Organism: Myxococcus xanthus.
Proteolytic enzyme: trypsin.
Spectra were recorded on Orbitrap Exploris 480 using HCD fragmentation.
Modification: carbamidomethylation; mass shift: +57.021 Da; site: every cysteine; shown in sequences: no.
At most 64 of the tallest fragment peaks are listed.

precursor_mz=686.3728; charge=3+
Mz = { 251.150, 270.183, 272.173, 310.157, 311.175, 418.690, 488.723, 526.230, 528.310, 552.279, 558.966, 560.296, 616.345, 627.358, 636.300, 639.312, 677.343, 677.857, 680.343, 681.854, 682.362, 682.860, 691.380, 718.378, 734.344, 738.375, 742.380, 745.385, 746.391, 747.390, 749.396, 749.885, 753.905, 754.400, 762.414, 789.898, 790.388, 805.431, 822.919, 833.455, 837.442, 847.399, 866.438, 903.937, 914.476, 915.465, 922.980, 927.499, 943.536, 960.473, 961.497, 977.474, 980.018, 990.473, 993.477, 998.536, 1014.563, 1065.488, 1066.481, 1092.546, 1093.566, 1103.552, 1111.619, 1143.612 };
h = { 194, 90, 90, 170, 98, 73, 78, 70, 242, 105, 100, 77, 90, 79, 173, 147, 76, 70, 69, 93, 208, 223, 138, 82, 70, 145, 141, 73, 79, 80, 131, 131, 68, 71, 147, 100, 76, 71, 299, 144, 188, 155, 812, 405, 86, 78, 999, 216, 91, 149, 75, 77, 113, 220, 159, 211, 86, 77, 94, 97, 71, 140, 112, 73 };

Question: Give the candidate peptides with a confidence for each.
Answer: VIISFEEQLAGKDVANAPR
Confidence: confident, 99%
Other candidates: -

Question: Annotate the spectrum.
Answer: 272.173 (y2), 627.358 (y6), 742.380 (y7), 927.499 (y9), 998.536 (y10), 1111.619 (y11), 822.919 (y15(2+)), 866.438 (y16(2+)), 922.980 (y17(2+)), 914.476 (y17-NH3(2+))

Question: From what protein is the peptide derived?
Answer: Uncharacterized protein (HNV28_34620, A0A7Y4IR03), residues 127 to 145.

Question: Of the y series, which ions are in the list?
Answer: y2, y6, y7, y9, y10, y11, y15, y16 and y17.